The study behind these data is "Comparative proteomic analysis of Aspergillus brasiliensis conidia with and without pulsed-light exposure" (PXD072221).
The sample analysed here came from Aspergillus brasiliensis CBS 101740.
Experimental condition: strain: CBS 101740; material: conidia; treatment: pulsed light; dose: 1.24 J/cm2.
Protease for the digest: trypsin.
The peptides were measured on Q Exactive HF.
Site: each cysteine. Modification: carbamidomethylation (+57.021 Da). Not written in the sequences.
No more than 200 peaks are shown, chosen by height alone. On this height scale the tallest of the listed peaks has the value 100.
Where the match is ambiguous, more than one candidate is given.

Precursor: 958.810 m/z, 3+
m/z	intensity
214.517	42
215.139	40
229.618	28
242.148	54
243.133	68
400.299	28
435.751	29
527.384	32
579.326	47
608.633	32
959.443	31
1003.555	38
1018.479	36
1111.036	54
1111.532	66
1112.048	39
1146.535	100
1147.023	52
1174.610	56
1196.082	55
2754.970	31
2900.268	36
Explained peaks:
m/z 579.326: y4
m/z 1003.555: y8
m/z 1174.610: y10 +GN
m/z 1111.036: y20^2+
m/z 1146.535: y21^2+ +A
m/z 1196.082: y22^2+ +V
m/z 243.133: b2 +EI
m/z 215.139: a2
m/z 242.148: internal-IQ
m/z 1111.532: y20^2+ M+1
Suggested sequence: EIIQVASVDYEAGTSHGNPVIDYLQR (90%)
Molecular formula: C126H196N34O43
Theoretical neutral mass: 2873.4196 Da
Backbone bonds with an ion: 7 of 25
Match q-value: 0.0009
Protein match: Fatty acid synthase subunit beta (ASPBRDRAFT_194025, A0A1L9UV02)
Organism: Aspergillus brasiliensis
Precursor neutral mass: 2873.408 Da
Order taken from the database: E1-I2, I3-Q4, S7-H16, G17-N18, P19-D22, Y23-R26